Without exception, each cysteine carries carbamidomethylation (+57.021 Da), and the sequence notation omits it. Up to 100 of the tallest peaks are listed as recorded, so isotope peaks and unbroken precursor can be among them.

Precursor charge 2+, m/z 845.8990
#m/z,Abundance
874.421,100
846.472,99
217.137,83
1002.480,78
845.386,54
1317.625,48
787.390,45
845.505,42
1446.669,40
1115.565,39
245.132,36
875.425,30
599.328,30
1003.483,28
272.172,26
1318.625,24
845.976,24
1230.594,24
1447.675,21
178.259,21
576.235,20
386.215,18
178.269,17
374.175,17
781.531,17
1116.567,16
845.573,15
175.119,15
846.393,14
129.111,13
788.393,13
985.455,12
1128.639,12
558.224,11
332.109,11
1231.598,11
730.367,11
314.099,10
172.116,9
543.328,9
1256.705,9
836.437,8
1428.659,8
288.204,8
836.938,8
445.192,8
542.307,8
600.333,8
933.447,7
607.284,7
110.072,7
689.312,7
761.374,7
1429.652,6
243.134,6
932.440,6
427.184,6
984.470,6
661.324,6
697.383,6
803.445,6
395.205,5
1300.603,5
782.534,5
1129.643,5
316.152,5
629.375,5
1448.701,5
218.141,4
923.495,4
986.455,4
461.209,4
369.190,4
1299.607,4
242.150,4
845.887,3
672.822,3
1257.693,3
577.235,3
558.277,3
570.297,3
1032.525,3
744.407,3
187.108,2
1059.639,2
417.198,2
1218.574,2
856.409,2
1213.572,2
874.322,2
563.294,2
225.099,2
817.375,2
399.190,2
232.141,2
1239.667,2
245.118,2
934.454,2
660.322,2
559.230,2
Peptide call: MIESDLQSGMGGVNPR - very strong
Formula: C68H115N21O25S2
Bonds covered: 13 of 15
Organism: Rhizobium etli
Neutral mass: 1689.783 Da
Assigned peaks:
y1: 175.119
y2: 272.172
y3: 386.215
y5: 542.307
y6: 599.328
y7: 730.367
y8: 787.390
y9: 874.421
y10: 1002.480
y11: 1115.565
y12: 1230.594
y13: 1317.625
y14: 1446.669
b2: 245.132
b3: 374.175
b4: 461.209
b5: 576.235
b6: 689.312
b7: 817.375
y3-NH3: 369.190
y9-H2O: 856.409
y10-H2O: 984.470
y10-NH3: 985.455
y12-NH3: 1213.572
y12-NH3^2: 607.284
y13-H2O: 1299.607
y13-NH3: 1300.603
y14-H2O: 1428.659
b5-H2O: 558.224
a2: 217.137
a6: 661.324
internal LQ: 242.150
internal IE: 243.134
internal ESD-H2O: 314.099
internal SDL: 316.152
internal ESD: 332.109
internal IESD: 445.192
a2 13C: 218.141
b5-H2O 13C: 559.230
b5 13C: 577.235
y6 13C: 600.333
y8 13C: 788.393
y9 13C: 875.425
y10-NH3 13C: 986.455
y10 13C: 1003.483
y11 13C: 1116.567
y12 13C: 1231.598
y13 13C: 1318.625
y14-H2O 13C: 1429.652
y14 13C: 1447.675

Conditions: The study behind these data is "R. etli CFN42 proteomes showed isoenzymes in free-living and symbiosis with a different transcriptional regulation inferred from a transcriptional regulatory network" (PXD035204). The sample analysed here came from Rhizobium etli CFN 42. Conditions of this sample: strain: CFN42; material: free-living cells; setting: free-living culture; time: 6 h growth; medium: minimal medium with ammonium chloride and succinate. The protein sample was treated with trypsin for digestion. The mass spectrometer used was LTQ, with HCD as the fragmentation method.